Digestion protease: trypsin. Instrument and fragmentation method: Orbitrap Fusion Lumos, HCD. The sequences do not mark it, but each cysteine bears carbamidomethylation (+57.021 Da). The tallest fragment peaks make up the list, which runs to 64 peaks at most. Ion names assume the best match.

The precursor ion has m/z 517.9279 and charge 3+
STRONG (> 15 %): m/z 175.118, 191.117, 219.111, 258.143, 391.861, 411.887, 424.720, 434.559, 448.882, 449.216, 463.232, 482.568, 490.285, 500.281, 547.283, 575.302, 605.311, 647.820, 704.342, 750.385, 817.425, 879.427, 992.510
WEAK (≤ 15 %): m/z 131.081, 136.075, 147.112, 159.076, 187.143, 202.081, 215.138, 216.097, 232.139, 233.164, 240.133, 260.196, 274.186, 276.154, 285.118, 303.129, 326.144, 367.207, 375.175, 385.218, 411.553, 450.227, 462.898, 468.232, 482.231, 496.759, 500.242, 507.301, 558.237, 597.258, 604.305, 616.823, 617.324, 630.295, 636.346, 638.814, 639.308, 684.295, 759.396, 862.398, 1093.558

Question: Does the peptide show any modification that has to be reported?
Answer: Modifications to report: none.

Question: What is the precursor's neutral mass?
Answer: The m/z less the proton mass (1.00728), all multiplied by 3, is 1550.762 Da.

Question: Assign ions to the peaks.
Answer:
175.118  y_1 +R
232.139  y_2 +G
507.301  y_4 +FK
636.346  y_5 +E
750.385  y_6 +N
879.427  y_7 +E
992.510  y_8 +L
496.759  y_8^2+
1093.558  y_9 +T
547.283  y_9^2+
604.305  y_10^2+ +N
647.820  y_11^2+ +S
159.076  b_2 +TG
258.143  b_3 +V
862.398  y_7-NH3
638.814  y_11-H2O^2+
639.308  y_11-NH3^2+
240.133  b_3-H2O
131.081  a_2
285.118  internal-SNT-H2O
303.129  internal-SNT

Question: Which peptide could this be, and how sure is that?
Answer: TGVSNTLENEFKGR
Confidence in the match: almost certain, 99%
Competing matches: nothing close

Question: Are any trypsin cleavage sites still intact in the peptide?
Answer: Uncut after K12; total 1.

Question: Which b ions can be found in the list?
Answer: b2 and b3.

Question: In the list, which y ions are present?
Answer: y1, y2, y4, y5, y6, y7, y8, y9, y10 and y11.